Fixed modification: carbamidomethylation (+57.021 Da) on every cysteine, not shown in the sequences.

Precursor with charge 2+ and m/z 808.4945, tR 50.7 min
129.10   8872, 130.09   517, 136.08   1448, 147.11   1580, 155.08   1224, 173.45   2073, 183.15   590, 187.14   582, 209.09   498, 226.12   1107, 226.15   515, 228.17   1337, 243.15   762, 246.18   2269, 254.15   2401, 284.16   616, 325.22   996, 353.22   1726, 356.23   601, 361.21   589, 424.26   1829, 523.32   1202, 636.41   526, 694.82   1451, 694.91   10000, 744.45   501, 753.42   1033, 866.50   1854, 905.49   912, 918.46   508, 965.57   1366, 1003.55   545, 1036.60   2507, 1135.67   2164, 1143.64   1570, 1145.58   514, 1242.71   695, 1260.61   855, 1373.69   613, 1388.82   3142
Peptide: KVPGVVAVLTYKDVK
Confidence: 0.99
PTMs: none
Precursor mass error: +2.2 ppm
Intensity explained: 76%
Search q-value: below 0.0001
Protein: Aldehyde oxidoreductase (SMUL_2101, A0AA86AMD8)
Protein positions: 232-246
Organism: Sulfurospirillum multivorans
Observed mass: 1614.974 Da
Identified fragments:
129.10: y1-H2O
130.09: y1-NH3
136.08: imm Y
147.11: y1
155.08: internal-PG
228.17: b2
246.18: y2
254.15: internal-VPG
325.22: b3
353.22: internal-VPGV
361.21: y3
424.26: internal-PGVVA
523.32: internal-PGVVAV
694.91: y13++
744.45: y14++
753.42: y6
866.50: y7
965.57: y8
1036.60: y9
1135.67: y10
1388.82: y13

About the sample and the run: Species listed for the study: Sulfurospirillum multivorans and Sulfurospirillum cavolei NBRC 109482. Protease: trypsin. Spectra were recorded on Orbitrap Fusion using HCD fragmentation.